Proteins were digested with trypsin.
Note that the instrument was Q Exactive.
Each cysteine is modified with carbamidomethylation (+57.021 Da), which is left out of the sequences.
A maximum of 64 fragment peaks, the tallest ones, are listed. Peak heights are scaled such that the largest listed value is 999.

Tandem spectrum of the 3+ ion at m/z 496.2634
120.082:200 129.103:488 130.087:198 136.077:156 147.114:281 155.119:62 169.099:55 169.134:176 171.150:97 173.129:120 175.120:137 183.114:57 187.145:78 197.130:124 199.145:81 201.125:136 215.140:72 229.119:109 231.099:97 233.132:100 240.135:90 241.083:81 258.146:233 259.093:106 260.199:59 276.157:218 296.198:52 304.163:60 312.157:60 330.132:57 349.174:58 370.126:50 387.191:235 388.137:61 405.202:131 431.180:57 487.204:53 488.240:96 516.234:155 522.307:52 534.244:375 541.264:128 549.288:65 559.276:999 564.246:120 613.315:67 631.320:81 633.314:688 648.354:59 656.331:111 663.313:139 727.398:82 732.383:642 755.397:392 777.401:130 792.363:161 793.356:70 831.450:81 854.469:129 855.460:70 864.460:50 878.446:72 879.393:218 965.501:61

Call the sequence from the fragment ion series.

Precursor m/z 496.2634 at 3+ works out to 1485.768 Da neutral mass.

We read the y series from the C-terminus, starting from water plus a proton (19.018):
y1 147.114: +128.096 = K
y2 276.157: +129.043 = E
y3 405.202: +129.045 = E
y4 534.244: +129.042 = E
y5 633.314: +99.070 = V
y6 732.383: +99.069 = V
y7 831.450: +99.067 = V
From the end of the y ladder to the whole peptide (MH+): 655.33 = a stretch that the mass alone does not identify

b ions in order from the N-terminus, measured from a proton (1.007):
b? 488.240: +487.233 = a stretch that the mass alone does not identify
b? 559.276: +71.036 = A
b? 656.331: +97.055 = P
b? 755.397: +99.066 = V
b? 854.469: +99.072 = V

Partial sequence: (487.233 Da)APVVVEEEK.

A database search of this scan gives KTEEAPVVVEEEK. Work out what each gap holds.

The gap of 487.233 is KTEE, calculated 487.228.
Whole peptide: calculated 1485.756 Da, measured 1485.768.

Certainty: secure
Peak assignments:
559.276 → b5
633.314 → y5
732.383 → y6
129.103 → y1-18
755.397 → b7
534.244 → y4
147.114 → y1
387.191 → y3-18
258.146 → y2-18
276.157 → y2
130.087 → y1-17
169.134 → internal PV-28
516.234 → y4-18
201.125 → internal VE-28
405.202 → y3
854.469 → b8
541.264 → b5-18
197.130 → internal PV
656.331 → b6
229.119 → internal VE
259.093 → internal EE
231.099 → internal TE
171.150 → internal VV-28
488.240 → b4
199.145 → internal VV
831.450 → y7
241.083 → internal EE-18
388.137 → internal EEE
330.132 → internal EEA
431.180 → internal TEEA
169.099 → internal AP
487.204 → internal VEEE
296.198 → internal PVV
370.126 → internal EEE-18